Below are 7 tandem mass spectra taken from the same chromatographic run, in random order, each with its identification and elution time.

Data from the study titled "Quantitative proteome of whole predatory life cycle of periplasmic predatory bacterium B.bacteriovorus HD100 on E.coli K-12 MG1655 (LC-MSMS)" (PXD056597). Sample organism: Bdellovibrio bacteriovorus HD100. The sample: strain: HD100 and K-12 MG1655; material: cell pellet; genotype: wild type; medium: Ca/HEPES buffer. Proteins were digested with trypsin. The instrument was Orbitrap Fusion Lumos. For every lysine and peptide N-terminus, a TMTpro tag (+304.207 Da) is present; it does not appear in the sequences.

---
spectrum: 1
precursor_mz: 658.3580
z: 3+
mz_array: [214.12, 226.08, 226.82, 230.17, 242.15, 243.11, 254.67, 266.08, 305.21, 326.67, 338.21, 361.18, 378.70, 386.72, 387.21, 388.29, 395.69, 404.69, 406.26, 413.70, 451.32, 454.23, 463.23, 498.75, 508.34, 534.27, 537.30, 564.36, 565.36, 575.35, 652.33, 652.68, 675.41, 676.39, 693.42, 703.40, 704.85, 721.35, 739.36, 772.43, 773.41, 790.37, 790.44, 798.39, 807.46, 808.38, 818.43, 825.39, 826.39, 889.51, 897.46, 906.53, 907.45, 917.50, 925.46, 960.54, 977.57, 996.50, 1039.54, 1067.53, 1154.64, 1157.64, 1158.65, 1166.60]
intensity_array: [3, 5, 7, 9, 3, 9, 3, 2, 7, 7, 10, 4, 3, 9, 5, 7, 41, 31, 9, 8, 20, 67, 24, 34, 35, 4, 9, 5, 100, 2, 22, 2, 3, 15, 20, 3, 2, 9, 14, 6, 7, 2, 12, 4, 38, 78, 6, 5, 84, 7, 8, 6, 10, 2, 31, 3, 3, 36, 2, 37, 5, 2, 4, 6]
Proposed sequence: TMDSSVAAVNQGGK
Posterior probability: 99%
Fragment assignments:
214.12	int. VN
242.15	int. VAA
243.11	int. NQ
254.67	y(2)^2
305.21	cleaved tag
406.26	b(1)
451.32	y(1)
508.34	y(2)
537.30	b(2)
565.36	y(3)
652.33	b(3)
652.68	prec-17^3
675.41	y(4)-18
676.39	y(4)-17
693.42	y(4)
721.35	b(4)-18
739.36	b(4)
790.44	y(5)-17
798.39	a(5)
807.46	y(5)
808.38	b(5)-18
826.39	b(5)
889.51	y(6)-17
897.46	a(6)
906.53	y(6)
907.45	b(6)-18
925.46	b(6)
960.54	y(7)-17
977.57	y(7)
996.50	b(7)
1039.54	a(8)
1067.53	b(8)
1166.60	b(9)
Eluted at 50.3 min

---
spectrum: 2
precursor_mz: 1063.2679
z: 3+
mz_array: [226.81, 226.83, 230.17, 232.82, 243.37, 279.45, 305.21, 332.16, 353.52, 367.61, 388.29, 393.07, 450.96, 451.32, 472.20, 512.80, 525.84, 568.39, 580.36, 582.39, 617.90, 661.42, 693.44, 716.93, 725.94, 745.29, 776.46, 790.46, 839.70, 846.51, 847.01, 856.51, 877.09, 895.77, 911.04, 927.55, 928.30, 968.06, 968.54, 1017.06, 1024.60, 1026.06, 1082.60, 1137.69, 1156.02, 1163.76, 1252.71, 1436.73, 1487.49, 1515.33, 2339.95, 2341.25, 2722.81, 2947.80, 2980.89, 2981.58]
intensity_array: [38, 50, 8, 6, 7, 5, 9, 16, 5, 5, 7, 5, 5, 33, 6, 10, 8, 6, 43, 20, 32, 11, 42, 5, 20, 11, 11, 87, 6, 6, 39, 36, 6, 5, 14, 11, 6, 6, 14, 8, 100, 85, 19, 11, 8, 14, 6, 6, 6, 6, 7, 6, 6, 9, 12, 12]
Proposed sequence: LKEALASEELQDDLPAYIEK
Posterior probability: 99%
Fragment assignments:
305.21	cleaved tag
332.16	int. PAY
451.32	y(1)
472.20	int. LQDD
512.80	y(6)^2
525.84	b(4)^2
580.36	y(2)
582.39	b(5)^2
617.90	b(6)^2
661.42	b(7)^2
693.44	y(3)
716.93	b(8)-18^2
725.94	b(8)^2
790.46	b(9)^2
847.01	b(10)^2
856.51	y(4)
911.04	b(11)^2
927.55	y(5)
968.54	b(12)^2
1017.06	b(13)-18^2
1024.60	y(6)
1026.06	b(13)^2
1082.60	b(14)^2
1137.69	y(7)
1163.76	b(5)
1252.71	y(8)
Eluted at 84.3 min

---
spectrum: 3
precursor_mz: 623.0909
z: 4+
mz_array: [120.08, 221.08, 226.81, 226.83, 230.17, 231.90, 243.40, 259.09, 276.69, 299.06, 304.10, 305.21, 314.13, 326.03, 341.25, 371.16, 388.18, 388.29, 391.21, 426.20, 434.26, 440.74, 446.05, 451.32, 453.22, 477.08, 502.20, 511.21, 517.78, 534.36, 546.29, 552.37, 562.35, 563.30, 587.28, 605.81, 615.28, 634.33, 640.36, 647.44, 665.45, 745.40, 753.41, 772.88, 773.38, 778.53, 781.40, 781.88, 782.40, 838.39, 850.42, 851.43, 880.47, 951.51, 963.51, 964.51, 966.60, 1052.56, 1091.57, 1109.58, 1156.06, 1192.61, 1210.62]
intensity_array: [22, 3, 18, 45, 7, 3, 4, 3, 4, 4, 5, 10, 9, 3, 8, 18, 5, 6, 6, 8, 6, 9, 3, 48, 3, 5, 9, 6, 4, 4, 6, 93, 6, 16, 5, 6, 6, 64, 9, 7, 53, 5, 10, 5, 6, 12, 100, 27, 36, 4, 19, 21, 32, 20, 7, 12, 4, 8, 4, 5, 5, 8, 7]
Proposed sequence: EEAFVATGTPTDGMILTK
Posterior probability: 99%
Fragment assignments:
120.08	imm F
276.69	y(2)^2
304.10	int. DGM
305.21	cleaved tag
314.13	int. PTD
371.16	int. PTDG
434.26	b(1)
451.32	y(1)
502.20	int. PTDGM
534.36	y(2)-18
552.37	y(2)
563.30	b(2)
615.28	int. PTDGMI
634.33	b(3)
640.36	y(9)^2
647.44	y(3)-18
665.45	y(3)
753.41	a(4)
778.53	y(4)
781.40	b(4)
880.47	b(5)
951.51	b(6)
966.60	y(6)
1052.56	b(7)
1091.57	b(8)-18
1109.58	b(8)
1192.61	b(9)-18
1210.62	b(9)
Eluted at 78.6 min

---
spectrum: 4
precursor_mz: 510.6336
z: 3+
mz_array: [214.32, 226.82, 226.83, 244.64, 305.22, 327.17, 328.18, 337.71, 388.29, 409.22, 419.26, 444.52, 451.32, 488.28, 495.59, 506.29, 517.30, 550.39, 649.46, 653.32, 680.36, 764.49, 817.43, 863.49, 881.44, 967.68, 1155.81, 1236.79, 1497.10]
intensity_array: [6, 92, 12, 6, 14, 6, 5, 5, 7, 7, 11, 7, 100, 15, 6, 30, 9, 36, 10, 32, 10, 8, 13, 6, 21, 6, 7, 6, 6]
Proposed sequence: NSM(ox)LDVVK
Posterior probability: 99%
Fragment assignments:
305.22	cleaved tag
419.26	b(1)
451.32	y(1)
488.28	b(2)-18
506.29	b(2)
550.39	y(2)
649.46	y(3)
653.32	b(3)
764.49	y(4)
817.43	b(5)-64
881.44	b(5)
Eluted at 55.0 min

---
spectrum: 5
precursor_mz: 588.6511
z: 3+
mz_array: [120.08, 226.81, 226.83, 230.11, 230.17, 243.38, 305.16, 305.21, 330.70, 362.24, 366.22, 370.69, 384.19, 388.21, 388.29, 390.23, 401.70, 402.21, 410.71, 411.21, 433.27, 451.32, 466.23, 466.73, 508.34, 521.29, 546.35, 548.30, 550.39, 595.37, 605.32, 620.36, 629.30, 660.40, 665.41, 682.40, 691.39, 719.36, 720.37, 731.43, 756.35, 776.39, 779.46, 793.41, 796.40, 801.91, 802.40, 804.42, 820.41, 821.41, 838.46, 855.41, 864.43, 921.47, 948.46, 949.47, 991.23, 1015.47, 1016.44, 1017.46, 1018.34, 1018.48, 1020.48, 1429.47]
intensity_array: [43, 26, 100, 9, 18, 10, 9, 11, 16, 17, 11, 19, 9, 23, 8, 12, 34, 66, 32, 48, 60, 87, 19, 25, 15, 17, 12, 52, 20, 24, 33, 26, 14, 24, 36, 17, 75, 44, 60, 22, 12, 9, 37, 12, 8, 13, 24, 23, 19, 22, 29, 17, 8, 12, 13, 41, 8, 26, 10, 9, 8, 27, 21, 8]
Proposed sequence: DTVAFM(ox)PSSGK
Posterior probability: 90%
Fragment assignments:
120.08	imm F
305.21	cleaved tag
390.23	y(5)^2
451.32	y(1)
508.34	y(2)
521.29	b(2)
595.37	y(3)
620.36	b(3)
682.40	y(4)
691.39	b(4)
779.46	y(5)
838.46	b(5)
Eluted at 54.8 min

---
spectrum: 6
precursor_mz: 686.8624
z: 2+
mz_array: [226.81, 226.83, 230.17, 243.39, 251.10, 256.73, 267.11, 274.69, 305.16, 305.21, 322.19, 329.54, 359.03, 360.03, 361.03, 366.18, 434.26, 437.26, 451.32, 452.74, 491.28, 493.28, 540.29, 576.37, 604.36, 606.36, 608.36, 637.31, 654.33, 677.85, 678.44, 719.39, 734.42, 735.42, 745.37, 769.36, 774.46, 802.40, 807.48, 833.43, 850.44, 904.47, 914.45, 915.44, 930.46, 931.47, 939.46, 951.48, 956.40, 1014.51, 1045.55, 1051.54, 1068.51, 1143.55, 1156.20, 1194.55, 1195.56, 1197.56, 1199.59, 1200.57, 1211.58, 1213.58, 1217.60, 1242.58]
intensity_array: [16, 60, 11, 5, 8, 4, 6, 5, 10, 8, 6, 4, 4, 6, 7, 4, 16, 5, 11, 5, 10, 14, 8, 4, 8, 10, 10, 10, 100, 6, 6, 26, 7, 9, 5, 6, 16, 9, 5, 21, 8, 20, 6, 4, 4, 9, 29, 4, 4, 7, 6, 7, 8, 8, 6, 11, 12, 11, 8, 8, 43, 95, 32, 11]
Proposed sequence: EGLDNAFFR
Posterior probability: 99%
Fragment assignments:
305.16	y(2)-17
305.21	cleaved tag
322.19	y(2)
434.26	b(1)
491.28	b(2)
540.29	y(4)
576.37	a(3)
604.36	b(3)
637.31	y(5)-17
654.33	y(5)
677.85	prec-18^2
719.39	b(4)
769.36	y(6)
833.43	b(5)
904.47	b(6)
939.46	y(8)
1051.54	b(7)
Eluted at 70.7 min

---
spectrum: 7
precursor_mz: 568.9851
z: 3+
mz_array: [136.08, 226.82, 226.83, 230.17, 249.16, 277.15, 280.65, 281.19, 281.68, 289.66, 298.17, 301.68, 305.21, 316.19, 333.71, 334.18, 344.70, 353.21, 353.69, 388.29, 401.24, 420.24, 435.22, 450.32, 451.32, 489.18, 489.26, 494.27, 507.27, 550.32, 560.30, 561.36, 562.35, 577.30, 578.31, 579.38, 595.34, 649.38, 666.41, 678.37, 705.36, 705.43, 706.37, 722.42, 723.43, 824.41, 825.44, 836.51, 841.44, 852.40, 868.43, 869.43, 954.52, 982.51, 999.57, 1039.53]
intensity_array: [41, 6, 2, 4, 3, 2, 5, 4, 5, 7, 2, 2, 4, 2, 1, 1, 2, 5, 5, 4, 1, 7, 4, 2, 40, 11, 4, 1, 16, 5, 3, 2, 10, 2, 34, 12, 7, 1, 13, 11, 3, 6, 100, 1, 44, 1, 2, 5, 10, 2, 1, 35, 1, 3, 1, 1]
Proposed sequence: DSAQYLGSQK
Posterior probability: 99%
Fragment assignments:
136.08	imm Y
249.16	int. YL-28
277.15	int. YL
281.68	y(2)-17^2
305.21	cleaved tag
333.71	y(3)^2
334.18	int. YLG
353.21	y(4)-18^2
420.24	b(1)
451.32	y(1)
489.26	b(2)-18
507.27	b(2)
550.32	a(3)
560.30	b(3)-18
561.36	y(2)-18
562.35	y(2)-17
578.31	b(3)
579.38	y(2)
649.38	y(3)-17
666.41	y(3)
678.37	a(4)
706.37	b(4)
723.43	y(4)
836.51	y(5)
841.44	a(5)
852.40	b(5)-17
869.43	b(5)
954.52	a(6)
982.51	b(6)
999.57	y(6)
1039.53	b(7)
Eluted at 48.4 min